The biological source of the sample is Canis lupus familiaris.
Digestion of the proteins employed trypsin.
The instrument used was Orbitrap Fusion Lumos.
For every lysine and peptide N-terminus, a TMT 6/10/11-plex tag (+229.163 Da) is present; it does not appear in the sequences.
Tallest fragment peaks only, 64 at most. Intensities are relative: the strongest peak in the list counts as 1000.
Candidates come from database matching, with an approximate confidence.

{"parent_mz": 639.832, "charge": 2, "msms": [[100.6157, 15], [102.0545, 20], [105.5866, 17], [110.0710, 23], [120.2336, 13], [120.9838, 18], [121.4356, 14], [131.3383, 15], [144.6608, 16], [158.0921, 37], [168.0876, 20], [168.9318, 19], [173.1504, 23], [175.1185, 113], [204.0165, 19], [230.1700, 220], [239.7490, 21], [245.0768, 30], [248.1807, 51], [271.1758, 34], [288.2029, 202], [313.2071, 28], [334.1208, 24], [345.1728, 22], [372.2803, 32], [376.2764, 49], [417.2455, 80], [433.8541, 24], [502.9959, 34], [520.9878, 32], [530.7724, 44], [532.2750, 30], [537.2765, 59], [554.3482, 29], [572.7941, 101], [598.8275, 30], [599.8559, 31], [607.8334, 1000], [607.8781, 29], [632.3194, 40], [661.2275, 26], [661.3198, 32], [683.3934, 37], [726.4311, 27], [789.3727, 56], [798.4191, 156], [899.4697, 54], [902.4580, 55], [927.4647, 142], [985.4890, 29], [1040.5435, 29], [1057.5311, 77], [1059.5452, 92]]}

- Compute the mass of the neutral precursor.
  1277.649 Da, calculated as (m/z − 1.00728) × 2.

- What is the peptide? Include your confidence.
  M(ox)LQEDELR
Est. probability: 99%

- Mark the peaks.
  imm(E) 102.0545
y1-17 158.0921
y1 175.1185
intact tag 230.1700
y2-17 271.1758
y2 288.2029
y3 417.2455
y4 532.2750
b3-64 554.3482
precursor-64^2+ 607.8334
y5 661.3198
b4-64 683.3934
y6 789.3727
b5-64 798.4191
y7 902.4580
b6-64 927.4647
b7-64 1040.5435

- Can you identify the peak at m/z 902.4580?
  mz=902.4580; ion=y7; description=the last 7 residues (LQEDELR), charge 1+

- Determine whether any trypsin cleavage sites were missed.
  Missed cleavages: none.

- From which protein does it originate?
  ADP-ribosylation factor (A0A8C0QJ67), residues 110 to 117; number of other genes with the same peptide: 2.

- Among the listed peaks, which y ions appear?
  y1, y2, y3, y4, y5, y6 and y7.